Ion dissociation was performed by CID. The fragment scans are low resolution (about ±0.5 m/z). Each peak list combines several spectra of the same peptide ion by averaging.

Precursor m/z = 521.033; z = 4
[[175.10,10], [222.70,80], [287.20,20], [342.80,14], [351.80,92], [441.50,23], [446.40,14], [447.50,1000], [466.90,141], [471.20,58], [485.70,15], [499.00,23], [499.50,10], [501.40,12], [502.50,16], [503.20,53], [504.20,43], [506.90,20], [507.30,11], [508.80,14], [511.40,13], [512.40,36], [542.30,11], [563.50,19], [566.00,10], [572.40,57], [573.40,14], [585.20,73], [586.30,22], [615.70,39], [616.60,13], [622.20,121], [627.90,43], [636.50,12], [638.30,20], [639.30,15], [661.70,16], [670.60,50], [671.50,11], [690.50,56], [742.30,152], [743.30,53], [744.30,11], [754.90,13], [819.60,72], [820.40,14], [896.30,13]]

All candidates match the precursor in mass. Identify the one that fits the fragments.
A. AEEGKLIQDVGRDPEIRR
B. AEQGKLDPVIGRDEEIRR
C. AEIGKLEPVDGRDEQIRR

Final answer: B, AEQGKLDPVIGRDEEIRR. Counting the matched b and y ions gives 16 for A, 19 for B and 13 for C.

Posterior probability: 0.99
Annotation:
  222.70 y3^2
  287.20 y4^2
  351.80 y5^2
  447.50 y11^3
  572.40 y9^2
  585.20 y15^3
  622.20 y10^2
  627.90 y16^3
  670.60 y11^2
  690.50 b13^2
  742.30 b7
  743.30 b7+i
  819.60 b15^2